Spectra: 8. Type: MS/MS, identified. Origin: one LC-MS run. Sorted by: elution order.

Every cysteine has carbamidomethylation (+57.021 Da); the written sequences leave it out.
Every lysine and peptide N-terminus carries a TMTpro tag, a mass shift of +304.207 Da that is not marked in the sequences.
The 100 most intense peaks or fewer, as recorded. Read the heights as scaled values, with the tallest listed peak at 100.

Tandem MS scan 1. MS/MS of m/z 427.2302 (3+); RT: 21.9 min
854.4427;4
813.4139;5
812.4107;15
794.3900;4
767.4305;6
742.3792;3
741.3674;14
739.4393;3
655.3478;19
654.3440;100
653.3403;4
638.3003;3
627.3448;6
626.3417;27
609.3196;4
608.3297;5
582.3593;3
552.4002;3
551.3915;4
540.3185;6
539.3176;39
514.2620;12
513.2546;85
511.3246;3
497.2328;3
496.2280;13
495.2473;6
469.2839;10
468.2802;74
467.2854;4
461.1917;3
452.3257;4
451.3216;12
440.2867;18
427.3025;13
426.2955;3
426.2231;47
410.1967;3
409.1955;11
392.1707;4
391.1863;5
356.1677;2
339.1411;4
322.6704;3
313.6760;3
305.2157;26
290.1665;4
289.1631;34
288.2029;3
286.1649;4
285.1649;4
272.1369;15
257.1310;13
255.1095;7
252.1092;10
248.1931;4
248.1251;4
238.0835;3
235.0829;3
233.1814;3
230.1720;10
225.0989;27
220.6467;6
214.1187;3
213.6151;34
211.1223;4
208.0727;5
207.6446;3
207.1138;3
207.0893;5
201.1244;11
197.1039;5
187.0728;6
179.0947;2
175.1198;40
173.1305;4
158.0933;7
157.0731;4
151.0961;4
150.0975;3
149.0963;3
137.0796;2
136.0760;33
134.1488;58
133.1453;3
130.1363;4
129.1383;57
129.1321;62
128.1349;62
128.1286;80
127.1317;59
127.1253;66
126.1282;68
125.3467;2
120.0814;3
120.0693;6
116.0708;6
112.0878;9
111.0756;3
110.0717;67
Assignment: YADLSHNR, confident, 99%
Modifications: only the fixed ones
Share of listed intensity explained: 86%
Cleavages seen: 7 of 7
Assigned peaks:
| m/z | ion |
|---|---|
| 110.0717 | Imm-H |
| 111.0756 | Imm-H isotope |
| 112.0878 | Imm-R-17 |
| 126.1282 | reporter |
| 127.1253 | reporter |
| 127.1317 | reporter |
| 128.1286 | reporter |
| 128.1349 | reporter |
| 129.1321 | reporter |
| 129.1383 | reporter |
| 130.1363 | reporter |
| 133.1453 | reporter |
| 134.1488 | reporter |
| 136.0760 | Imm-Y |
| 137.0796 | Imm-Y isotope |
| 158.0933 | y1-17 |
| 173.1305 | internal LS-28 |
| 175.1198 | y1 |
| 187.0728 | internal AD |
| 197.1039 | internal SH-28 |
| 201.1244 | internal LS |
| 207.0893 | internal SH-18 |
| 213.6151 | y3(2+) |
| 214.1187 | y3(2+) isotope |
| 225.0989 | internal SH |
| 248.1251 | y4-18(2+) |
| 252.1092 | internal HN |
| 257.1310 | y4(2+) |
| 272.1369 | y2-17 |
| 289.1631 | y2 |
| 290.1665 | y2 isotope |
| 305.2157 | intact tag |
| 313.6760 | y5(2+) |
| 339.1411 | internal SHN |
| 409.1955 | y3-17 |
| 410.1967 | y3-17 isotope |
| 440.2867 | a1 |
| 468.2802 | b1 |
| 469.2839 | b1 isotope |
| 495.2473 | y4-18 |
| 496.2280 | y4-17 |
| 497.2328 | y4-17 isotope |
| 511.3246 | a2 |
| 513.2546 | y4 |
| 514.2620 | y4 isotope |
| 539.3176 | b2 |
| 540.3185 | b2 isotope |
| 608.3297 | y5-18 |
| 609.3196 | y5-17 |
| 626.3417 | y5 |
| 627.3448 | y5 isotope |
| 654.3440 | b3 |
| 655.3478 | b3 isotope |
| 739.4393 | a4 |
| 741.3674 | y6 |
| 767.4305 | b4 |
| 794.3900 | y7-18 |
| 812.4107 | y7 |
| 813.4139 | y7 isotope |

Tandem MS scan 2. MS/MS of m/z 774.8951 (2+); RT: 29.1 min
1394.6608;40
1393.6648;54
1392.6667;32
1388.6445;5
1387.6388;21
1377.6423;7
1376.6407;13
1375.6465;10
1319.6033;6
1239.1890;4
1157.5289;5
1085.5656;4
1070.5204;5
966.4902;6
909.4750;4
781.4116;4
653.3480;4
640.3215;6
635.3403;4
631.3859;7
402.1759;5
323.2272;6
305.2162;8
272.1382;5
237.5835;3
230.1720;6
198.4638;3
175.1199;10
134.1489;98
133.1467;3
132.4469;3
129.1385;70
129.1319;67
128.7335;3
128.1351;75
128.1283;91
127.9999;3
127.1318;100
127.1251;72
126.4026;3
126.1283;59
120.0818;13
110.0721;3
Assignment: SSSSQQGFFNR, confident, 99%
Modifications: only the fixed ones
Share of listed intensity explained: 75%
Cleavages seen: 7 of 10
Assigned peaks:
| m/z | ion |
|---|---|
| 120.0818 | Imm-F |
| 126.1283 | reporter |
| 127.1251 | reporter |
| 127.1318 | reporter |
| 128.1283 | reporter |
| 128.1351 | reporter |
| 129.1319 | reporter |
| 129.1385 | reporter |
| 133.1467 | reporter |
| 134.1489 | reporter |
| 175.1199 | y1 |
| 272.1382 | y2-17 |
| 305.2162 | intact tag |
| 635.3403 | b4-18 |
| 640.3215 | y5 |
| 653.3480 | b4 |
| 781.4116 | b5 |
| 909.4750 | b6 |
| 966.4902 | b7 |
| 1070.5204 | y9 |
| 1157.5289 | y10 |

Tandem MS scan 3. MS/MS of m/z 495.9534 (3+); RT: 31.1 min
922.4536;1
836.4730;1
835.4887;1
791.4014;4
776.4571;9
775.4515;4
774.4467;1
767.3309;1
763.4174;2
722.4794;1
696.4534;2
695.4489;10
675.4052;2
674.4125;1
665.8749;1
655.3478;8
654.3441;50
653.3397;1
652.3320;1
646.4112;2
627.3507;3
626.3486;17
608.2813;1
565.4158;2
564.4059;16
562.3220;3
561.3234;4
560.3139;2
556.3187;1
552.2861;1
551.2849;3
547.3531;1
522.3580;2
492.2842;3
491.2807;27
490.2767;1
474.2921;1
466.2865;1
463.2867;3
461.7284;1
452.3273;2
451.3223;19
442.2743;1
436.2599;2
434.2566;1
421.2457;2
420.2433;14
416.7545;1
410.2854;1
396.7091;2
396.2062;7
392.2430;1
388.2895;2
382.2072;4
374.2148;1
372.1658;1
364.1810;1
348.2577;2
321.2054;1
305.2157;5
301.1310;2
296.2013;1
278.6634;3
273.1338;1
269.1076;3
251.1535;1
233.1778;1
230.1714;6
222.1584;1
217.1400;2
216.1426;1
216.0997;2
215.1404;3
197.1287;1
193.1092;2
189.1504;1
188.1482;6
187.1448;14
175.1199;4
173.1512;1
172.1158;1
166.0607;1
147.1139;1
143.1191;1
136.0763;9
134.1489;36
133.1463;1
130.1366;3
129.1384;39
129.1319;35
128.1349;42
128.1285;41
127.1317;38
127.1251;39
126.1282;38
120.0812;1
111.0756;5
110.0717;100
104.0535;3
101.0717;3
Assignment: DAYHMLK, confident, 99%
Modifications: only the fixed ones
Share of listed intensity explained: 83%
Cleavages seen: 6 of 6
Assigned peaks:
| m/z | ion |
|---|---|
| 104.0535 | Imm-M |
| 110.0717 | Imm-H |
| 111.0756 | Imm-H isotope |
| 126.1282 | reporter |
| 127.1251 | reporter |
| 127.1317 | reporter |
| 128.1285 | reporter |
| 128.1349 | reporter |
| 129.1319 | reporter |
| 129.1384 | reporter |
| 130.1366 | reporter |
| 133.1463 | reporter |
| 134.1489 | reporter |
| 136.0763 | Imm-Y |
| 269.1076 | internal HM |
| 273.1338 | internal YH-28 |
| 301.1310 | internal YH |
| 305.2157 | intact tag |
| 372.1658 | internal AYH |
| 396.2062 | b4(2+) |
| 396.7091 | b4(2+) isotope |
| 416.7545 | y4(2+) |
| 420.2433 | b1 |
| 421.2457 | b1 isotope |
| 451.3223 | y1 |
| 452.3273 | y1 isotope |
| 461.7284 | b5(2+) |
| 463.2867 | a2 |
| 490.2767 | prec-17(3+) |
| 491.2807 | b2 |
| 492.2842 | b2 isotope |
| 564.4059 | y2 |
| 626.3486 | a3 |
| 627.3507 | a3 isotope |
| 654.3441 | b3 |
| 655.3478 | b3 isotope |
| 695.4489 | y3 |
| 696.4534 | y3 isotope |
| 791.4014 | b4 |
| 922.4536 | b5 |

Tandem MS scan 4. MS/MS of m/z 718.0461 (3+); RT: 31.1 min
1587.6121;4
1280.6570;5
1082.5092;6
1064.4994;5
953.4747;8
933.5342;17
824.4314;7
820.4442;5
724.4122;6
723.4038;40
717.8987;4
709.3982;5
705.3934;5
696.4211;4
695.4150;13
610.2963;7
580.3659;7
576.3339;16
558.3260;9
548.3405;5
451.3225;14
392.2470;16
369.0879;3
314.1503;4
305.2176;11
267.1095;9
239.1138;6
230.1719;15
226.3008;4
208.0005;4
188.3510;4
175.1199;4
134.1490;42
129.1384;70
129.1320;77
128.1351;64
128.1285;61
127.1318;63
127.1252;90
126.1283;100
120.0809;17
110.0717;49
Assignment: SPSFPIHEEDEEK, confident, 99%
Modifications: only the fixed ones
Share of listed intensity explained: 91%
Cleavages seen: 11 of 12
Assigned peaks:
| m/z | ion |
|---|---|
| 110.0717 | Imm-H |
| 120.0809 | Imm-F |
| 126.1283 | reporter |
| 127.1252 | reporter |
| 127.1318 | reporter |
| 128.1285 | reporter |
| 128.1351 | reporter |
| 129.1320 | reporter |
| 129.1384 | reporter |
| 134.1490 | reporter |
| 239.1138 | internal HE-28 |
| 267.1095 | internal HE |
| 392.2470 | b1 |
| 451.3225 | y1 |
| 548.3405 | a3 |
| 558.3260 | b3-18 |
| 576.3339 | b3 |
| 580.3659 | y2 |
| 610.2963 | y7(2+) |
| 705.3934 | b4-18 |
| 709.3982 | y3 |
| 723.4038 | b4 |
| 724.4122 | b4 isotope |
| 820.4442 | b5 |
| 824.4314 | y4 |
| 933.5342 | b6 |
| 953.4747 | y5 |
| 1064.4994 | y6-18 |
| 1082.5092 | y6 |

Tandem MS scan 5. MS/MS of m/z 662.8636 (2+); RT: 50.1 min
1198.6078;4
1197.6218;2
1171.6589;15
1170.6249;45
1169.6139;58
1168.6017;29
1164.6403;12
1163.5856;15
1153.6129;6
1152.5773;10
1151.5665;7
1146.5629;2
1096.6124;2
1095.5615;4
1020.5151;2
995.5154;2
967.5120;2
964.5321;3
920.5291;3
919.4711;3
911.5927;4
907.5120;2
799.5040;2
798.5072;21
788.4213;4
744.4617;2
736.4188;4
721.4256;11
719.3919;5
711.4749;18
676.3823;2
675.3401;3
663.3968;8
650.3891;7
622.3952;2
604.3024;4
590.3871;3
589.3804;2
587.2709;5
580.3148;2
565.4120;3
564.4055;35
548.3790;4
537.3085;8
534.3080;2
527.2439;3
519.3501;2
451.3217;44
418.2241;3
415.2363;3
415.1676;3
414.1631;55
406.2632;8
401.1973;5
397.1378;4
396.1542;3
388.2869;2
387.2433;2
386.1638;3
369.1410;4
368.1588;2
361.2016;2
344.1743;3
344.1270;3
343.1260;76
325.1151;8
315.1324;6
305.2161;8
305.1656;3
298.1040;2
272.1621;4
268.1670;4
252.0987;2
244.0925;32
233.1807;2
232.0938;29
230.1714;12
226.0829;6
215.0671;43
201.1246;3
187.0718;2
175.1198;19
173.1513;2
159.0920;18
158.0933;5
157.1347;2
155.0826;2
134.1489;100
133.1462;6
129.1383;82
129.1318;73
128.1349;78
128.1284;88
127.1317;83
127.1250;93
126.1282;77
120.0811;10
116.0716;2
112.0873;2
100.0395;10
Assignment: TMLAWGWR, probable, 90%
Modifications: only the fixed ones
Share of listed intensity explained: 52%
Cleavages seen: 7 of 7
Assigned peaks:
| m/z | ion |
|---|---|
| 112.0873 | Imm-R-17 |
| 126.1282 | reporter |
| 127.1250 | reporter |
| 127.1317 | reporter |
| 128.1284 | reporter |
| 128.1349 | reporter |
| 129.1318 | reporter |
| 129.1383 | reporter |
| 133.1462 | reporter |
| 134.1489 | reporter |
| 158.0933 | y1-17 |
| 159.0920 | Imm-W |
| 175.1198 | y1 |
| 305.2161 | intact tag |
| 344.1743 | y2-17 |
| 361.2016 | y2 |
| 401.1973 | y3-17 |
| 406.2632 | b1 |
| 418.2241 | y3 |
| 537.3085 | b2 |
| 587.2709 | y4-17 |
| 604.3024 | y4 |
| 622.3952 | a3 |
| 650.3891 | b3 |
| 675.3401 | y5 |
| 721.4256 | b4 |
| 788.4213 | y6 |
| 907.5120 | b5 |
| 919.4711 | y7 |
| 964.5321 | b6 |

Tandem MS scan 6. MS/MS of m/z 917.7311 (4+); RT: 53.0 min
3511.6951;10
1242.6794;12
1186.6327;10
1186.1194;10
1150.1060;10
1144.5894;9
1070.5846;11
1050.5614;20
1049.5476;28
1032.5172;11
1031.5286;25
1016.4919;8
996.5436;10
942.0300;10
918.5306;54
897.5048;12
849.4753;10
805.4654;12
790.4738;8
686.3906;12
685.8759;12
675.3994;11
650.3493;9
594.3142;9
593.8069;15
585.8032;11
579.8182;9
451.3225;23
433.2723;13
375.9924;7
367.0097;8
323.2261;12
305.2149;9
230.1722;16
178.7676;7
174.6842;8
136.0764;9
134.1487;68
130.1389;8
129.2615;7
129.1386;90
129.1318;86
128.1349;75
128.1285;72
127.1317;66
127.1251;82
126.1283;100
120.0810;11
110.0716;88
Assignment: QLEESASHLACFQAAESQLRPWLMEK, probable, 90%
Modifications: only the fixed ones
Share of listed intensity explained: 74%
Cleavages seen: 7 of 25
Assigned peaks:
| m/z | ion |
|---|---|
| 110.0716 | Imm-H |
| 120.0810 | Imm-F |
| 126.1283 | reporter |
| 127.1251 | reporter |
| 127.1317 | reporter |
| 128.1285 | reporter |
| 128.1349 | reporter |
| 129.1318 | reporter |
| 129.1386 | reporter |
| 130.1389 | reporter |
| 134.1487 | reporter |
| 305.2149 | intact tag |
| 433.2723 | b1 |
| 451.3225 | y1 |
| 593.8069 | b8(2+) |
| 594.3142 | b8(2+) isotope |
| 650.3493 | b9(2+) |
| 675.3994 | b3 |
| 685.8759 | b10(2+) |
| 1031.5286 | b7-18 |
| 1032.5172 | b7-17 |
| 1049.5476 | b7 |

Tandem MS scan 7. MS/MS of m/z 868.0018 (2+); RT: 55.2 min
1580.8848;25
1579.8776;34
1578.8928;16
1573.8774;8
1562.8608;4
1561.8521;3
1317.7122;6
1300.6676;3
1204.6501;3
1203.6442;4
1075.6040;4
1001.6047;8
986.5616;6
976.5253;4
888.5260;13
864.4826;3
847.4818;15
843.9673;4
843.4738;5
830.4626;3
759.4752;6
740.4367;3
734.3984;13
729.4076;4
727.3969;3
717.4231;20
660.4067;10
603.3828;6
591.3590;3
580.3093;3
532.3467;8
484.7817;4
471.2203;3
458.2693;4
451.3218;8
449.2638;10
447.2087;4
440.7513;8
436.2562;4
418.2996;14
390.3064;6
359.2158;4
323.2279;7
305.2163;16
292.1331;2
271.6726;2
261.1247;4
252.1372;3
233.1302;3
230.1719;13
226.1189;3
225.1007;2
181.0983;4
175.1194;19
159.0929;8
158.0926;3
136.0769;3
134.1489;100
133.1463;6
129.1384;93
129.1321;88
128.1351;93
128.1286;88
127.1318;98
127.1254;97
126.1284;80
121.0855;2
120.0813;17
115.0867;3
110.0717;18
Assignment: LNQVELPYWLR, confident, 99%
Modifications: only the fixed ones
Share of listed intensity explained: 77%
Cleavages seen: 7 of 10
Assigned peaks:
| m/z | ion |
|---|---|
| 126.1284 | reporter |
| 127.1254 | reporter |
| 127.1318 | reporter |
| 128.1286 | reporter |
| 128.1351 | reporter |
| 129.1321 | reporter |
| 129.1384 | reporter |
| 133.1463 | reporter |
| 134.1489 | reporter |
| 136.0769 | Imm-Y |
| 158.0926 | y1-17 |
| 159.0929 | Imm-W |
| 175.1194 | y1 |
| 305.2163 | intact tag |
| 390.3064 | a1 |
| 418.2996 | b1 |
| 447.2087 | internal PYW |
| 471.2203 | internal NQVE |
| 532.3467 | b2 |
| 660.4067 | b3 |
| 734.3984 | y5 |
| 759.4752 | b4 |
| 830.4626 | y6-17 |
| 847.4818 | y6 |
| 888.5260 | b5 |
| 976.5253 | y7 |
| 1001.6047 | b6 |
| 1075.6040 | y8 |
| 1203.6442 | y9 |
| 1204.6501 | y9 isotope |
| 1300.6676 | y10-17 |
| 1317.7122 | y10 |

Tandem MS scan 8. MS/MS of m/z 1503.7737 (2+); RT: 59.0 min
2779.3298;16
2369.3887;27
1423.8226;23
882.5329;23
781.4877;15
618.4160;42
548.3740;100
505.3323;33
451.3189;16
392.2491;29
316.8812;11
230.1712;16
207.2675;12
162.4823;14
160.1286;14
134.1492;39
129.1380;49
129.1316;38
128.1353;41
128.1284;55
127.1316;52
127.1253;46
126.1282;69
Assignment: SLIYTPDYDSFSLDTYSWPK, probable, 90%
Modifications: only the fixed ones
Share of listed intensity explained: 83%
Cleavages seen: 7 of 19
Assigned peaks:
| m/z | ion |
|---|---|
| 126.1282 | reporter |
| 127.1253 | reporter |
| 127.1316 | reporter |
| 128.1284 | reporter |
| 128.1353 | reporter |
| 129.1316 | reporter |
| 129.1380 | reporter |
| 134.1492 | reporter |
| 392.2491 | b1 |
| 451.3189 | y1 |
| 505.3323 | b2 |
| 548.3740 | y2 |
| 618.4160 | b3 |
| 781.4877 | b4 |
| 882.5329 | b5 |

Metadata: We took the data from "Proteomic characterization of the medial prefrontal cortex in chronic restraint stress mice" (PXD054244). Sample origin: Mus musculus. Recorded for this sample: material: medial prefrontal cortex. Peptides were produced with trypsin as the protease. These spectra were measured on Orbitrap Fusion Lumos.